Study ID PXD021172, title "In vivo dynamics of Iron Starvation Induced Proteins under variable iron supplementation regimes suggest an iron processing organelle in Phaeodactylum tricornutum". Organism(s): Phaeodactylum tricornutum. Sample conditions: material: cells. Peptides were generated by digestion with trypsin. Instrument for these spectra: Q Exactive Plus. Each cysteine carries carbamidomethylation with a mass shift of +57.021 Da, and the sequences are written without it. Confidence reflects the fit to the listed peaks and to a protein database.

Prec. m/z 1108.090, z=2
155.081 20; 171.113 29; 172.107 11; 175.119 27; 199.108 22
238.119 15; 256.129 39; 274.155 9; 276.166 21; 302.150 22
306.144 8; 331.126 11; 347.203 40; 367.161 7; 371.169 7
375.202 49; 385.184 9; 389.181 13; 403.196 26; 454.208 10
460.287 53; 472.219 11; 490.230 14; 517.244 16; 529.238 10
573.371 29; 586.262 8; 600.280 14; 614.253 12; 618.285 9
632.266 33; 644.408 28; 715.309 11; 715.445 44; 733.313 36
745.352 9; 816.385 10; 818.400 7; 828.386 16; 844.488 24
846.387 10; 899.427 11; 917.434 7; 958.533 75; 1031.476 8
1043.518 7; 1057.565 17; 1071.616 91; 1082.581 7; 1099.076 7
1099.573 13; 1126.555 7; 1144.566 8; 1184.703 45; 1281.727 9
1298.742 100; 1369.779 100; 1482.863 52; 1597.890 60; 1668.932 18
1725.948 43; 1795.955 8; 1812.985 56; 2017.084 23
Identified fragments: 175.119 y1, 276.166 y2, 347.203 y3, 460.287 y4, 573.371 y5, 644.408 y6, 715.445 y7, 844.488 y8, 958.533 y9, 1071.616 y10, 1184.703 y11, 1298.742 y12, 1369.779 y13, 1482.863 y14, 1597.890 y15, 1668.932 y16, 1725.948 y17, 1812.985 y18, 2017.084 y20, 1057.565 y21(2+), 199.108 b2, 256.129 b3, 403.196 b4, 490.230 b5, 618.285 b7, 733.313 b8, 917.434 b10, 1031.476 b11, 1144.566 b12, 1795.955 y18-NH3, 238.119 b3-H2O, 385.184 b4-H2O, 472.219 b5-H2O, 529.238 b6-H2O, 600.280 b7-H2O, 715.309 b8-H2O, 828.386 b9-H2O, 899.427 b10-H2O, 1126.555 b12-H2O, 171.113 a2, 375.202 a4, 1099.076 prec-H2O(2+), 1099.573 prec-NH3(2+), 155.081 internal-PG, 302.150 internal-PGF, 331.126 internal-SGAD, 389.181 internal-PGFS, 517.244 internal-PGFSGA
Match: TPGFSGADLANLLNEAAILATR
Confidence: 99%
Modifications: none
Molecular formula: C97H159N27O32
Intensity explained: 90%
Cleavages seen: 21 of 21
Protein match: ATP-dependent zinc metalloprotease FtsH (ftsH, A0A6B9XNC3)
Residues: 381-402
Neutral mass: 2214.165 Da